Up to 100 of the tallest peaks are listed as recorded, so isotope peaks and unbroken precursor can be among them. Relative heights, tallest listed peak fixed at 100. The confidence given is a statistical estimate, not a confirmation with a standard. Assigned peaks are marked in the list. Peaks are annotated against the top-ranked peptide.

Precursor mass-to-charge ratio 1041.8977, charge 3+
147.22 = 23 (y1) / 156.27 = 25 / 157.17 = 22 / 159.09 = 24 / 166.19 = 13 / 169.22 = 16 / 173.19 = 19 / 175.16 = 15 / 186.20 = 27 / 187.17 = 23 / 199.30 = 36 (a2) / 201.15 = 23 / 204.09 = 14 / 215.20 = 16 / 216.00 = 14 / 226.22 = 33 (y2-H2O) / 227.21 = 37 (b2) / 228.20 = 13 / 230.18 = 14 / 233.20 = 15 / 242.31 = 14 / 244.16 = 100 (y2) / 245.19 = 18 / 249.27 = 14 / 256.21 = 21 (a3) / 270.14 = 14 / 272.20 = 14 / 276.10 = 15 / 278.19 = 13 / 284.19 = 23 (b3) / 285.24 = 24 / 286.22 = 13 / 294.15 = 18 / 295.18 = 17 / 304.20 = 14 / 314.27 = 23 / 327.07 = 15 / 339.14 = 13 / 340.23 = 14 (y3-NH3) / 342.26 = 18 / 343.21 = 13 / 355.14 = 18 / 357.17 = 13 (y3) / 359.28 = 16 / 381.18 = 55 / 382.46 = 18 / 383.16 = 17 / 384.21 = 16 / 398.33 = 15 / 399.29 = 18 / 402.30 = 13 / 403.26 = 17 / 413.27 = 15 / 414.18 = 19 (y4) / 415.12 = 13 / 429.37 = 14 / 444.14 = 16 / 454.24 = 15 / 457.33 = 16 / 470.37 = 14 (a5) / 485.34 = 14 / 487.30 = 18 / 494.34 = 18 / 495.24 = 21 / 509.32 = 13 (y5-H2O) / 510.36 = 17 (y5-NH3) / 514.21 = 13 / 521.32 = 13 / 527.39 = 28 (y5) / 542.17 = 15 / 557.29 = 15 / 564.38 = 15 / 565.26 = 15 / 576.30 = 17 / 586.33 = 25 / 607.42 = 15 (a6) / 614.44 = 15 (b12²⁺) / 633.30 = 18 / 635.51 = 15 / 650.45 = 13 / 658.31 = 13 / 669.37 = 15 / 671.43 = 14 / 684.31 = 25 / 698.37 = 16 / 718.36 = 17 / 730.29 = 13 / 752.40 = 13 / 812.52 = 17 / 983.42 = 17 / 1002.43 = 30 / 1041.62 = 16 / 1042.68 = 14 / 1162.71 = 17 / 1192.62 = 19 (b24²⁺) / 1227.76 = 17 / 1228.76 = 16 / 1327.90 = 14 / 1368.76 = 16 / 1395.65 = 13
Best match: IIGTLHTSTSTDVSVSLLDGTGIDVNIGIPK
Confidence: strong, 90%
Elemental formula: C136H231N35O48; Matched intensity: 24%; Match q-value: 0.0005; Protein match: Apolipophorins (LOC408961, A0A7M7SQ18); Stretches of unproven order: T4-D12, V13-D24, V25-N26

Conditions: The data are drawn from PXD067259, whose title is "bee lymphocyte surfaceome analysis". Species sampled: Apis mellifera. Conditions of this sample: material: hemocytes; extract: cell-surface tryptic shaving peptides. The enzyme used for digestion was trypsin. Note that the data were acquired on Orbitrap Exploris 240 with HCD fragmentation. Fragment m/z values are accurate only to about 0.5.